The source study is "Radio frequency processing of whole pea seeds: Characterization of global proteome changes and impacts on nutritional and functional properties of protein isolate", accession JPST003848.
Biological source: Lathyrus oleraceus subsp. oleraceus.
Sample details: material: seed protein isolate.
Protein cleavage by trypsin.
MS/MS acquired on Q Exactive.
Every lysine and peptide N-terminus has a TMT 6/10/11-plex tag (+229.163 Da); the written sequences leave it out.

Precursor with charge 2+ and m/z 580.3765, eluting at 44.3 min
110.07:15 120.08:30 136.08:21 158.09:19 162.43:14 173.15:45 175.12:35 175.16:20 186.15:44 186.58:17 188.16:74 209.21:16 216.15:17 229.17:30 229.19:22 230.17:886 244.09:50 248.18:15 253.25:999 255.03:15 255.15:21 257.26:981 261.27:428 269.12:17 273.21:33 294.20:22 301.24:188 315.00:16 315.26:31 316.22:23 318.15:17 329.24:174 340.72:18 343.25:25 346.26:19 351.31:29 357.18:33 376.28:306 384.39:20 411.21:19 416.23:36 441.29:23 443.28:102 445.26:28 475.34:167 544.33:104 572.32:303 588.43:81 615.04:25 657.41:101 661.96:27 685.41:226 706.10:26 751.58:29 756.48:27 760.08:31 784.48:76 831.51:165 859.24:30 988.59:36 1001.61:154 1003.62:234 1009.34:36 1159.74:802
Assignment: VGADIVK (confidence 35%); or VGGEIVK (confidence 25%)
The evidence is split between these peptides.
Peaks accounted for (best match): [(230.17, "intact tag"), (244.09, "internal GAD"), (301.24, "a1"), (329.24, "b1"), (357.18, "internal GADI"), (376.28, "y1"), (475.34, "y2"), (544.33, "a4"), (572.32, "b4"), (588.43, "y3"), (657.41, "a5"), (685.41, "b5"), (756.48, "y5-18"), (784.48, "b6"), (831.51, "y6"), (1159.74, "p")]